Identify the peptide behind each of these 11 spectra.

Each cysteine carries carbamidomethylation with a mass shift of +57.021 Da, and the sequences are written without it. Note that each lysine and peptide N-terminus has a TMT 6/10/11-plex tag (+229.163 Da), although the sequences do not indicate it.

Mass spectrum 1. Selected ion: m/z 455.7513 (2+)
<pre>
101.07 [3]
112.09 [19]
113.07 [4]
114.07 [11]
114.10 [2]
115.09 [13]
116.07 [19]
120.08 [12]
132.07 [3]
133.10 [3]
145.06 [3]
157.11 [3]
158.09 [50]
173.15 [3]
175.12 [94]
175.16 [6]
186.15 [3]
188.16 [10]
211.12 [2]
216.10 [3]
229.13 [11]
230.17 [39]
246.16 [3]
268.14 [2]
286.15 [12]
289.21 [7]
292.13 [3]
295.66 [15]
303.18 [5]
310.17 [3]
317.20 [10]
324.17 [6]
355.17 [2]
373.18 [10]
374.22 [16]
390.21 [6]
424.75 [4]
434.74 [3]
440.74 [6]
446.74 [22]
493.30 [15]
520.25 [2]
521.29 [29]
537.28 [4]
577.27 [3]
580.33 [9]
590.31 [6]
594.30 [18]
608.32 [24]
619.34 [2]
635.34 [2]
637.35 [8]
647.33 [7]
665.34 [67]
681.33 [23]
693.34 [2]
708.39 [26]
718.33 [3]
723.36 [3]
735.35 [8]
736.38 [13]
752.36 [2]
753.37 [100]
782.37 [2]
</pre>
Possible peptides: {"SGFSGAR": "99%"}
What each peak is:
112.09,imm R-17
120.08,imm F
145.06,int(SG)
157.11,y1-18
158.09,y1-17
175.12,y1
216.10,int(SGA)
229.13,y2-17
230.17,whole tag
246.16,y2
286.15,y3-17
289.21,a1
292.13,int(GFS)
303.18,y3
317.20,b1
373.18,y4-17
374.22,b2
390.21,y4
446.74,p-18^2
493.30,a3
520.25,y5-17
521.29,b3
537.28,y5
577.27,y6-17
580.33,a4
590.31,b4-18
594.30,y6
608.32,b4
637.35,a5
647.33,b5-18
665.34,b5
708.39,a6
736.38,b6

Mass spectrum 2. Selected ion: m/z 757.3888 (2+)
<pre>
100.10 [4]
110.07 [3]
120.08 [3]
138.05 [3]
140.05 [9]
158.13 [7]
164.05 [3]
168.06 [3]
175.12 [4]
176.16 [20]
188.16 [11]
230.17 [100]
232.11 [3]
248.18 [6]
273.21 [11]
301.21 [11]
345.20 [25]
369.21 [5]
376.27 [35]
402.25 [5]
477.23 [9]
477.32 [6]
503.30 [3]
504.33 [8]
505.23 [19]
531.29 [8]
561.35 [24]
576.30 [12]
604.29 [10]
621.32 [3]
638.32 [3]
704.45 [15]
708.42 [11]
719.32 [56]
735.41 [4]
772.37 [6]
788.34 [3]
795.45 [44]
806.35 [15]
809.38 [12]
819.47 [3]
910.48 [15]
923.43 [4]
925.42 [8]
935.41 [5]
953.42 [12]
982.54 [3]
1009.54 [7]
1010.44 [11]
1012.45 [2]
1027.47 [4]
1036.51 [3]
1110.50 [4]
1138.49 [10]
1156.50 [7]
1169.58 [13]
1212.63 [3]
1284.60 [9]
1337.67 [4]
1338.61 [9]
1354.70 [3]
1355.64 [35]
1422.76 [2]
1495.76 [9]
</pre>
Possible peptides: {"DCVDSFGQK": "99%"}
What each peak is:
120.08,imm F
230.17,whole tag
345.20,b1
376.27,y1
477.23,a2
504.33,y2
505.23,b2
561.35,y3
576.30,a3
604.29,b3
708.42,y4
719.32,b4
788.34,b5-18
795.45,y5
806.35,b5
910.48,y6
925.42,a6
935.41,b6-18
953.42,b6
1009.54,y7
1010.44,b7
1110.50,a8
1138.49,b8
1169.58,y8

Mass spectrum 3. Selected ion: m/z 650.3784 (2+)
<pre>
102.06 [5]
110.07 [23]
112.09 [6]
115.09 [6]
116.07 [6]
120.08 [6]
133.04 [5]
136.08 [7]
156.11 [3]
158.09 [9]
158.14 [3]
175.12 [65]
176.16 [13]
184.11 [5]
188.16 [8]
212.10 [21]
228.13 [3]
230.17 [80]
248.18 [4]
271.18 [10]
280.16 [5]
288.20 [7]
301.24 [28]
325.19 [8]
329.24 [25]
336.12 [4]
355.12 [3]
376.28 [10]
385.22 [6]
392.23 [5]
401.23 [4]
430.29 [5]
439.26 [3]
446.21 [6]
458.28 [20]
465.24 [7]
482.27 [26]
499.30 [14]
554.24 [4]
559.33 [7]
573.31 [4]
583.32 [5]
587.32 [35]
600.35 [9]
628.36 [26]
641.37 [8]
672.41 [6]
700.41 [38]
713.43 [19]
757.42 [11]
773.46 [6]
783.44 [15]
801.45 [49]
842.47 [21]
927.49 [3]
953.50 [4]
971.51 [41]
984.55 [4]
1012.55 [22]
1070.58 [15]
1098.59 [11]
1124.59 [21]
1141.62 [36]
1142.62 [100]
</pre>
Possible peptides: {"VEEITPNIR": "99%"}
What each peak is:
102.06,imm E
112.09,imm R-17
158.09,y1-17
175.12,y1
184.11,int(PN-28)
212.10,int(PN)
228.13,int(NI)
230.17,whole tag
271.18,y2-17
288.20,y2
301.24,a1
325.19,int(PNI)
329.24,b1
385.22,y3-17
430.29,a2
458.28,b2
482.27,y4-17
499.30,y4
559.33,a3
583.32,y5-17
587.32,b3
600.35,y5
641.37,p-18^2
672.41,a4
700.41,b4
713.43,y6
773.46,a5
783.44,b5-18
801.45,b5
842.47,y7
953.50,y8-18
971.51,y8
984.55,a7
1012.55,b7

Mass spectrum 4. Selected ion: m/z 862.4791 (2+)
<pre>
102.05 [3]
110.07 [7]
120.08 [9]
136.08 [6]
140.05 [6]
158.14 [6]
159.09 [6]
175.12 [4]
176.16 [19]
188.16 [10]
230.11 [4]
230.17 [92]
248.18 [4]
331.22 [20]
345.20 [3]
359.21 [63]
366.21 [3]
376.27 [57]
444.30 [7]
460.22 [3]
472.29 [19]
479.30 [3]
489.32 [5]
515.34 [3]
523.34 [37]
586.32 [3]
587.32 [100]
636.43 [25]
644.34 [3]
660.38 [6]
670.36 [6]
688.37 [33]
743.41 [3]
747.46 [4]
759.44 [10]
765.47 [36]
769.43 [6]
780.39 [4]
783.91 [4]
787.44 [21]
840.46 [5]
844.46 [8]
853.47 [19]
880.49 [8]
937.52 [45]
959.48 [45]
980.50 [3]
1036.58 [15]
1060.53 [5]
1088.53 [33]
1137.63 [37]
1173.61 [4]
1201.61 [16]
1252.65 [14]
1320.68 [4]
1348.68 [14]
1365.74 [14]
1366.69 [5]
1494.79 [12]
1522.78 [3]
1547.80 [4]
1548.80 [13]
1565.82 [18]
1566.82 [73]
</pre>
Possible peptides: {"ELDTVGDELFK": "99%"}
What each peak is:
102.05,imm E
120.08,imm F
230.17,whole tag
331.22,a1
359.21,b1
376.27,y1
444.30,a2
472.29,b2
523.34,y2
587.32,b3
636.43,y3
660.38,a4
670.36,b4-18
688.37,b4
747.46,y4-18
759.44,a5
765.47,y4
769.43,b5-18
787.44,b5
844.46,b6
853.47,p-18^2
880.49,y5
937.52,y6
959.48,b7
1036.58,y7
1060.53,a8
1088.53,b8
1137.63,y8
1173.61,a9
1201.61,b9
1252.65,y9
1320.68,a10
1348.68,b10
1365.74,y10

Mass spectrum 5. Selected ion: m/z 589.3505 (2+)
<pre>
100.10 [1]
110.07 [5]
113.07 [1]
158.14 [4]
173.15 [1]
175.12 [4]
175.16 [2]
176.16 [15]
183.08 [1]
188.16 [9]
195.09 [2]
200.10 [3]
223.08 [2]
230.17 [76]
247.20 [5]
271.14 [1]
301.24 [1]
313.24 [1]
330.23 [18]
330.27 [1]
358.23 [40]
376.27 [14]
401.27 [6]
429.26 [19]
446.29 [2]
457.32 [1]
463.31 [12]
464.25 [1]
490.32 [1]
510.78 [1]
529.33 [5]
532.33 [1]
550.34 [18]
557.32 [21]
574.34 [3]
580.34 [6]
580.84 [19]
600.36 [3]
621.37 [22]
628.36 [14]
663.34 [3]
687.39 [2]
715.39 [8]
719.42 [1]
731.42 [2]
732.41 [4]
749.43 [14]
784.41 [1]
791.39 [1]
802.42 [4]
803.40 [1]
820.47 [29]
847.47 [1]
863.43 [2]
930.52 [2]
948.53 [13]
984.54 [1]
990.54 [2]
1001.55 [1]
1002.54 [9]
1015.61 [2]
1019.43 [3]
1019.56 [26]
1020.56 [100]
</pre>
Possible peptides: {"QAQASSK": "99%"}
What each peak is:
200.10,int(AQ)
230.17,whole tag
271.14,int(AQA)
330.23,a1
358.23,b1
376.27,y1
401.27,a2
429.26,b2
463.31,y2
529.33,a3
532.33,y3-18
550.34,y3
557.32,b3
580.34,p-18^2
580.84,p-17^2
600.36,a4
621.37,y4
628.36,b4
687.39,a5
715.39,b5
731.42,y5-18
732.41,y5-17
749.43,y5
784.41,b6-18
802.42,b6
820.47,y6

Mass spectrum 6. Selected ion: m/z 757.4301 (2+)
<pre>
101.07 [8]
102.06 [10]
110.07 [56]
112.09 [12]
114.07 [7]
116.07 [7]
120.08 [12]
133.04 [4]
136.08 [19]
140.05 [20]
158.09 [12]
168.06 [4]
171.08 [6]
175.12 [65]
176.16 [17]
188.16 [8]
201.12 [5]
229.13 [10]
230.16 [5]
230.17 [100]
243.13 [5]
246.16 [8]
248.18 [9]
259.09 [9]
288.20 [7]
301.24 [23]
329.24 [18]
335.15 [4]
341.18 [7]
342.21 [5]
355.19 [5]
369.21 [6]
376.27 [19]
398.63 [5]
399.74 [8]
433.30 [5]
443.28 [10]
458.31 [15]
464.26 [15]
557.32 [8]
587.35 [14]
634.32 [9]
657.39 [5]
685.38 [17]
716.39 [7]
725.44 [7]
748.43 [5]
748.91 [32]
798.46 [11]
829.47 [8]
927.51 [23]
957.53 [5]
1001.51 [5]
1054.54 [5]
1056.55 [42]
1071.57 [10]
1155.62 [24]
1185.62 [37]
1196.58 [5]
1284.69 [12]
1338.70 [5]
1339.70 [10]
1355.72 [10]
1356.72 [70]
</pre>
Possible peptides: {"VNNQLEEVLAR": "99%"}
What each peak is:
101.07,imm Q
102.06,imm E
112.09,imm R-17
158.09,y1-17
175.12,y1
229.13,y2-17
230.17,whole tag
243.13,int(LE)
246.16,y2
259.09,int(EE)
301.24,a1
329.24,b1
342.21,y3-17
443.28,b2
458.31,y4
557.32,b3
587.35,y5
657.39,a4
685.38,b4
716.39,y6
748.43,p-18^2
748.91,p-17^2
798.46,b5
829.47,y7
927.51,b6
957.53,y8
1054.54,y9-17
1056.55,b7
1071.57,y9
1155.62,b8
1185.62,y10

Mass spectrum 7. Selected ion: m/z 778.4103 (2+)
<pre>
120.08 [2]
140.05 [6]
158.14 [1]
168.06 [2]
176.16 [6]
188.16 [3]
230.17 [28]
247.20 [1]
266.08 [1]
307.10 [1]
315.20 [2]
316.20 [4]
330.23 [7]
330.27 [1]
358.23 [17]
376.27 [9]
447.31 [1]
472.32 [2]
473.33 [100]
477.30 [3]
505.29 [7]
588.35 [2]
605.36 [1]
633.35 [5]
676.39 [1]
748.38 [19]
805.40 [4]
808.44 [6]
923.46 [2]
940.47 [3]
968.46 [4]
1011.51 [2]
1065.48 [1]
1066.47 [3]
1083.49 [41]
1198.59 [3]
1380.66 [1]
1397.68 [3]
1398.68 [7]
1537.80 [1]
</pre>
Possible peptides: {"QFQDGYDPK": "99%"}
What each peak is:
120.08,imm F
230.17,whole tag
330.23,a1
358.23,b1
376.27,y1
473.33,y2
477.30,a2
505.29,b2
588.35,y3
605.36,a3
633.35,b3
748.38,b4
805.40,b5
808.44,y5
923.46,y6
940.47,a6
968.46,b6
1065.48,b7-18
1066.47,b7-17
1083.49,b7
1198.59,y8

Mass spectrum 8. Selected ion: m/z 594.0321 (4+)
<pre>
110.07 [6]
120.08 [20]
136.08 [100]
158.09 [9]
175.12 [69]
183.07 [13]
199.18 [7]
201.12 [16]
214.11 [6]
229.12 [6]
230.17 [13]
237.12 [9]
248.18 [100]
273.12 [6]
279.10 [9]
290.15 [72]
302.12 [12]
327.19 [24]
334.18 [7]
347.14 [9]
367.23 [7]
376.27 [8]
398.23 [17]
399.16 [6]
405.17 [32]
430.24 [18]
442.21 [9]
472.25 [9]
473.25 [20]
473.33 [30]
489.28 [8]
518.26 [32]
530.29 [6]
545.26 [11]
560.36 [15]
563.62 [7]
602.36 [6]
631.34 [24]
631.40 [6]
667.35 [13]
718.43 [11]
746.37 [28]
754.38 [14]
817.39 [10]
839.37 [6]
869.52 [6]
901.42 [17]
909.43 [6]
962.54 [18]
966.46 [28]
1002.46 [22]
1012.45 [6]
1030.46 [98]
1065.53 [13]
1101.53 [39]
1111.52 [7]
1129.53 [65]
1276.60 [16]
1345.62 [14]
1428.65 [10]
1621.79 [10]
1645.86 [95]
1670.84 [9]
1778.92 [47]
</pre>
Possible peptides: {"HYHSM(+15.99)EVFSTYDLIDDR": "99%"}
What each peak is:
110.07,imm H
120.08,imm F
136.08,imm Y
158.09,y1-17
175.12,y1
201.12,int(EV-28)
229.12,int(EV)
230.17,whole tag
273.12,y2-17
279.10,int(YD)
290.15,y2
334.18,b3^2
367.23,b1
405.17,y3
442.21,b5-18^2
518.26,y4
530.29,b2
631.34,y5
667.35,b3
746.37,y6
754.38,b4
901.42,b5
909.43,y7
966.46,b6-64
1002.46,a6
1012.45,b6-18
1030.46,b6
1065.53,b7-64
1101.53,a7
1111.52,b7-18
1129.53,b7
1276.60,b8
1345.62,b9-18

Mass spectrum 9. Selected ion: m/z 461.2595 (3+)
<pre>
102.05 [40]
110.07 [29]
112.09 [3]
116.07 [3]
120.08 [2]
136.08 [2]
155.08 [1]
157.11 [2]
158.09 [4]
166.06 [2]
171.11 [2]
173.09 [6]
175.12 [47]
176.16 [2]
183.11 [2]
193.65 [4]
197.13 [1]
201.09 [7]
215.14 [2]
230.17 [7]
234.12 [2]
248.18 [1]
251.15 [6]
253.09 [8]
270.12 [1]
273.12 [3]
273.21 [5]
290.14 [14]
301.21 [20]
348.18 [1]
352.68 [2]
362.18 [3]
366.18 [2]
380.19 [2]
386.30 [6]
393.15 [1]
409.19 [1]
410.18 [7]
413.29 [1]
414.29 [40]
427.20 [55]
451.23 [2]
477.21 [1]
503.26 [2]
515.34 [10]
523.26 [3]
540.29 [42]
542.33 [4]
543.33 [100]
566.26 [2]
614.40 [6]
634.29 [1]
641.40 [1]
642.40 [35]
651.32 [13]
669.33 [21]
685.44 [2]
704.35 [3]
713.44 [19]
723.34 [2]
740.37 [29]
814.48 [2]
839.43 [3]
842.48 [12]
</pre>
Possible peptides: {"AIEVAELHDR": "99%"}
What each peak is:
102.05,imm E
110.07,imm H
112.09,imm R-17
157.11,y1-18
158.09,y1-17
171.11,int(VA)
173.09,int(AE-28)
175.12,y1
201.09,int(AE)
230.17,whole tag
251.15,int(LH)
253.09,int(HD)
273.12,y2-17
273.21,a1
290.14,y2
301.21,b1
362.18,int(ELH-18)
366.18,int(LHD)
380.19,int(ELH)
386.30,a2
409.19,y3-18
410.18,y3-17
414.29,b2
427.20,y3
451.23,int(AELH)
515.34,a3
523.26,y4-17
540.29,y4
543.33,b3
614.40,a4
642.40,b4
651.32,y5-18
669.33,y5
685.44,a5
713.44,b5
723.34,y6-17
740.37,y6
814.48,a6
839.43,y7
842.48,b6

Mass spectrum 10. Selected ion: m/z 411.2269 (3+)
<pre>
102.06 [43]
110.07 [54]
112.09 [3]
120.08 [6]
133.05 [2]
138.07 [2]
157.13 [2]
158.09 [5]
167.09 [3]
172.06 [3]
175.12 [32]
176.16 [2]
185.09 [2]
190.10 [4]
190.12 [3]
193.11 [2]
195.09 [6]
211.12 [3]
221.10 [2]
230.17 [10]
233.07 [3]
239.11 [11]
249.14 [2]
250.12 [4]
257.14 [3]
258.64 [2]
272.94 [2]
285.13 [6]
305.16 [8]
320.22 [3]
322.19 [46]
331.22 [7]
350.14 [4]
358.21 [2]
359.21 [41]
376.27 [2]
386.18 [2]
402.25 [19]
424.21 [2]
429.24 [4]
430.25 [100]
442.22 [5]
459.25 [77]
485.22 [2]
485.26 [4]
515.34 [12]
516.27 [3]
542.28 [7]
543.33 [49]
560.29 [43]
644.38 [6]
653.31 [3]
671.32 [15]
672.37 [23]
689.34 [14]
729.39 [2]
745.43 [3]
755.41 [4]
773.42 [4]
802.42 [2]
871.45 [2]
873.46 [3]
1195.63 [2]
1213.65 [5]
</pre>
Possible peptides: {"EALETHFR": "99%"}
What each peak is:
102.06,imm E
110.07,imm H
112.09,imm R-17
120.08,imm F
158.09,y1-17
175.12,y1
211.12,int(TH-28)
221.10,int(TH-18)
230.17,whole tag
239.11,int(TH)
257.14,int(HF-28)
285.13,int(HF)
305.16,y2-17
322.19,y2
331.22,a1
359.21,b1
386.18,int(THF)
402.25,a2
430.25,b2
442.22,y3-17
459.25,y3
515.34,a3
542.28,y4-18
543.33,b3
560.29,y4
644.38,a4
671.32,y5-18
672.37,b4
689.34,y5
745.43,a5
755.41,b5-18
773.42,b5
802.42,y6
873.46,y7

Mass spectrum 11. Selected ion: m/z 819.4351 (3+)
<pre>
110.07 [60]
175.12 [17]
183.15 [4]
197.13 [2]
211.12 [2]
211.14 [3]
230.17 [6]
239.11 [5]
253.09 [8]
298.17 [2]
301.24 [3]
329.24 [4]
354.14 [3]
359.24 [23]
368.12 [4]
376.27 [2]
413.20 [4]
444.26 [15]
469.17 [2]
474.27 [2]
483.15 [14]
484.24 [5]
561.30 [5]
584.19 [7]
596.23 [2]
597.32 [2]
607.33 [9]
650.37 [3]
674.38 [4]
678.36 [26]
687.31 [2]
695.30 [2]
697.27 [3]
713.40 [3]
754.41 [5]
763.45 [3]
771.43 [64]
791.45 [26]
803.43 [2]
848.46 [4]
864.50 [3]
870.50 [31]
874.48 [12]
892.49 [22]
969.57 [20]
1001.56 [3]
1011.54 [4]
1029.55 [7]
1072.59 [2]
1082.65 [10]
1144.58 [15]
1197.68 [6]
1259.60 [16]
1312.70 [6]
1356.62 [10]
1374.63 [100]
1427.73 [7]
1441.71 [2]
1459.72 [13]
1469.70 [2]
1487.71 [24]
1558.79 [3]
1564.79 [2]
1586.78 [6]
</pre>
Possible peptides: {"VDYALTHDDDLVVPLSDAIR": "99%"}
What each peak is:
110.07,imm H
175.12,y1
183.15,int(PL-28)
197.13,int(VP)
211.12,int(TH-28)
211.14,int(PL)
230.17,whole tag
239.11,int(TH)
253.09,int(HD)
298.17,int(PLS)
301.24,a1
329.24,b1
354.14,int(THD)
359.24,y3
368.12,int(HDD)
413.20,int(PLSD)
444.26,b2
469.17,int(THDD)
474.27,y4
483.15,int(HDDD)
484.24,int(PLSDA)
561.30,y5
597.32,int(PLSDAI)
607.33,b3
650.37,a4
674.38,y6
678.36,b4
754.41,y7-17
763.45,a5
771.43,y7
791.45,b5
864.50,a6
870.50,y8
874.48,b6-18
892.49,b6
969.57,y9
1001.56,a7
1011.54,b7-18
1029.55,b7
1082.65,y10
1144.58,b8
1197.68,y11
1259.60,b9
1312.70,y12
1356.62,b10-18
1374.63,b10
1427.73,y13
1459.72,a11
1469.70,b11-18
1487.71,b11
1558.79,a12
1564.79,y14
1586.78,b12

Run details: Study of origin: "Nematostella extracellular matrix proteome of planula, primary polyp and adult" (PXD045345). The sample analysed here came from Nematostella vectensis. The study defines the extracellular matrix proteome (matrisome) of the sea anemone Nematostella vectensis and how it changes across life stages. Decellularized mesoglea from planula larvae (3 dpf), primary polyps (10 dpf) and adults was analysed in biological triplicates by TMT9plex quantitative proteomics with high pH fractionation. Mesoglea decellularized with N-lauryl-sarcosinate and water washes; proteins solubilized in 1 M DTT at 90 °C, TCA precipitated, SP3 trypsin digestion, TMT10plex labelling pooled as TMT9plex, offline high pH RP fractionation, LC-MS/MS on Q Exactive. Digestion protease: trypsin. Spectra were acquired on Q Exactive.